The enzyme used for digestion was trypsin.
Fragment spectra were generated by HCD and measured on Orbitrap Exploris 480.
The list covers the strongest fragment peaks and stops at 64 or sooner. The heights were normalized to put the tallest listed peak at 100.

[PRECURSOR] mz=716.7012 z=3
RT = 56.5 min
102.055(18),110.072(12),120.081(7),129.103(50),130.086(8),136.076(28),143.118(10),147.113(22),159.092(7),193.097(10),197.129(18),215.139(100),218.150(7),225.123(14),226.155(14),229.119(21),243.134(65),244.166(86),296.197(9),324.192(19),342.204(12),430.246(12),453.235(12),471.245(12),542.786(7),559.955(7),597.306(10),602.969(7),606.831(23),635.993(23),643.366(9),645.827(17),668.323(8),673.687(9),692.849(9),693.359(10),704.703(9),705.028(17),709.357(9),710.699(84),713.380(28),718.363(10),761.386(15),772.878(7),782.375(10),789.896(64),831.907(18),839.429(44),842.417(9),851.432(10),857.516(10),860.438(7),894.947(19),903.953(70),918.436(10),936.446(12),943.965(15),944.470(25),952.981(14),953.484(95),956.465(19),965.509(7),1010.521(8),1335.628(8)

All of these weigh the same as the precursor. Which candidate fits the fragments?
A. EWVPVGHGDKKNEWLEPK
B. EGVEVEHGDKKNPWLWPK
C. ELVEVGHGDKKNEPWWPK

Pick C, ELVEVGHGDKKNEPWWPK.

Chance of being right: 99%
Assignments: 102.06 [a1], 110.07 [immonium H], 129.10 [y1-18], 130.09 [y1-17], 147.11 [y1], 159.09 [immonium W], 215.14 [a2], 225.12 [b2-18], 226.16 [y2-18], 229.12 [VE internal], 243.13 [b2], 244.17 [y2], 324.19 [b3-18], 342.20 [b3], 430.25 [y3], 453.24 [b4-18], 471.25 [b4], 542.79 [y8^2], 602.97 [y15^3], 606.83 [y9^2], 635.99 [y16^3], 673.69 [y17^3], 692.85 [y11^2], 709.36 [b13-18^2], 710.70 [parent-18^3], 713.38 [y5], 718.36 [b13^2], 761.39 [y12^2], 789.90 [y13^2], 839.43 [y14^2], 842.42 [y6], 894.95 [y15-18^2], 903.95 [y15^2], 918.44 [b9-18], 936.45 [b9], 943.97 [b16-18^2], 944.47 [b16-18^2 iso1], 953.48 [y16^2], 956.47 [y7]